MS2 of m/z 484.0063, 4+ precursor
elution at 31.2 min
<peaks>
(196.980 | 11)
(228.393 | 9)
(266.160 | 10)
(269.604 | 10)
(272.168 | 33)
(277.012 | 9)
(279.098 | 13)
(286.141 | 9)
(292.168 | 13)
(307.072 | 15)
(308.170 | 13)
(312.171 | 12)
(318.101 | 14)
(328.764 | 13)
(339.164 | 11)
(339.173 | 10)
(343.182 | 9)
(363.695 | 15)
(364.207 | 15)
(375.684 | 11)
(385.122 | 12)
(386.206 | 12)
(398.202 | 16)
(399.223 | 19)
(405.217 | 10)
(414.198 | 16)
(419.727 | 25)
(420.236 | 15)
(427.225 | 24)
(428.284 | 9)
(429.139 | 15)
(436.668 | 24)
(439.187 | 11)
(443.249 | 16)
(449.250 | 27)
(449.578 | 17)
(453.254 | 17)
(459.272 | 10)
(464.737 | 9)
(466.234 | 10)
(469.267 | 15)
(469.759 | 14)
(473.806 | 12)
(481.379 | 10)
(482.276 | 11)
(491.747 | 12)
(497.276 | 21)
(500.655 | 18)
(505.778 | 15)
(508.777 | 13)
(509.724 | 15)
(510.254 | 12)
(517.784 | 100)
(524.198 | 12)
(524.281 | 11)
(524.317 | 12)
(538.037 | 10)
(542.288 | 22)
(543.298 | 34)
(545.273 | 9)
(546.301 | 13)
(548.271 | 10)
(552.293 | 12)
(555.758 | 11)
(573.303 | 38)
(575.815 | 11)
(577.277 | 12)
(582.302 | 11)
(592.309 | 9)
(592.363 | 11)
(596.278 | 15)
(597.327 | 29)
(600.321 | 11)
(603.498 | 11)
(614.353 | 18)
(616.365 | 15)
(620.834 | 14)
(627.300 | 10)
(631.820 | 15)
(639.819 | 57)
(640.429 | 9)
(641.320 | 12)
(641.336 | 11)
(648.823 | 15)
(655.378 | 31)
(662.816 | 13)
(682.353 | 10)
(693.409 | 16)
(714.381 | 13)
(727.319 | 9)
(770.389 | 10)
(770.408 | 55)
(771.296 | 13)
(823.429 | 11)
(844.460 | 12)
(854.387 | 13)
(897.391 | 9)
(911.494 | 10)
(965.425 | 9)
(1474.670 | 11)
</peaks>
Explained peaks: 272.168: y2, 286.141: int. PTS, 419.727: y6^2, 453.254: b4-H2O, 469.267: y7^2, 508.777: y8-H2O^2, 517.784: y8^2, 524.281: b5-H2O, 542.288: b5, 573.303: y9-H2O^2, 582.302: y9^2, 597.327: y4-NH3, 614.353: y4, 639.819: y10^2, 655.378: b6, 770.408: b7
Interpretation: (cam)-KPTSALDEPVSHWRPR
Confidence: unlikely
Alternative assignments: K(cam)PTSALDEPVSHWRPR (unlikely)

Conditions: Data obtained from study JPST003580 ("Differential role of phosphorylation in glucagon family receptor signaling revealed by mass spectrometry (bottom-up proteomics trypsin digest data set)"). The sample derives from Homo sapiens. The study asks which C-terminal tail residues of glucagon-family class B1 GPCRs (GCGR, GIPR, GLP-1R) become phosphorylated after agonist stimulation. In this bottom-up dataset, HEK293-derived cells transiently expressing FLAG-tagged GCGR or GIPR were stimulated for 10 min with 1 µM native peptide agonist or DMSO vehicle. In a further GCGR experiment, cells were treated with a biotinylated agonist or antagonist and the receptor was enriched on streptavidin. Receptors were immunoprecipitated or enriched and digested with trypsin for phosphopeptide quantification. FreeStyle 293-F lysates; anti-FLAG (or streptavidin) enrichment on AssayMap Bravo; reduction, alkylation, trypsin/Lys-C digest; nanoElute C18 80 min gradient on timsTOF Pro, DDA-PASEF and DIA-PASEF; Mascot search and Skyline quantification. Recorded for this sample: strain: FreeStyle 293-F; material: cells; treatment: vehicle (DMSO); time: 10 min. Protease for the digest: trypsin.